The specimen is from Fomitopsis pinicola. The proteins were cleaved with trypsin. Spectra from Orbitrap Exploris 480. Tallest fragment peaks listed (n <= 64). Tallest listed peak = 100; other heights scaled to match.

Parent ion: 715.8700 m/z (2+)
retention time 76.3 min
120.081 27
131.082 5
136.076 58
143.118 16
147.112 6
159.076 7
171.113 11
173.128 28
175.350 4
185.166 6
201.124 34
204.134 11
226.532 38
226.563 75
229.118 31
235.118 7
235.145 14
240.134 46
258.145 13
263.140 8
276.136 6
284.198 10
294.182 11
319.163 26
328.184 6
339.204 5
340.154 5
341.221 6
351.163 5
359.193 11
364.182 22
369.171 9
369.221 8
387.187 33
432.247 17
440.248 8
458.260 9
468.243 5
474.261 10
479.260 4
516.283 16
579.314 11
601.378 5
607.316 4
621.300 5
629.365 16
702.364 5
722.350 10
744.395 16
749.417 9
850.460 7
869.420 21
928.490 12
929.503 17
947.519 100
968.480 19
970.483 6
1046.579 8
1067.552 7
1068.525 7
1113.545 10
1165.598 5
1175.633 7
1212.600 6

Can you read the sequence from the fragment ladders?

At charge 2+, a precursor m/z of 715.8700 gives a neutral mass of 1429.725 Da.

y ladder as read from the C-terminus, with water plus a proton (19.018) as the base:
y1 147.112: +128.094 = K
y2 294.182: +147.070 = F
y4 479.260: +185.078 = tentatively A + N, or G + Q, order unknown
y5 607.316: +128.056 = Q
y6 722.350: +115.034 = D
y7 869.420: +147.070 = F
y8 968.480: +99.060 = V
y9 1067.552: +99.072 = V
From the final y ion to the full peptide (MH+): 363.18 = residues not identified by this step

b series | from N-terminus | start H+ (1.007):
b2 201.124: +200.117 = tentatively L/I + S, or T + V, order unknown
b3 364.182: +163.058 = Y

That gives [200.117]YVVFDQ[185.078]FK; these steps do not settle the rest.

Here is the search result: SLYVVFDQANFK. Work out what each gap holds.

SL weighs 200.116, for the gap of 200.117.
AN weighs 185.080, for the gap of 185.078.
Peptide mass: 1429.724 Da (calculated).

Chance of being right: 99%
Fragment annotation: 120.081 -> F immonium | 136.076 -> Y immonium | 147.112 -> y1 | 173.128 -> a2 | 201.124 -> b2 | 294.182 -> y2 | 364.182 -> b3 | 479.260 -> y4 | 607.316 -> y5 | 722.350 -> y6 | 869.420 -> y7 | 968.480 -> y8 | 1067.552 -> y9 | 1212.600 -> y10-H2O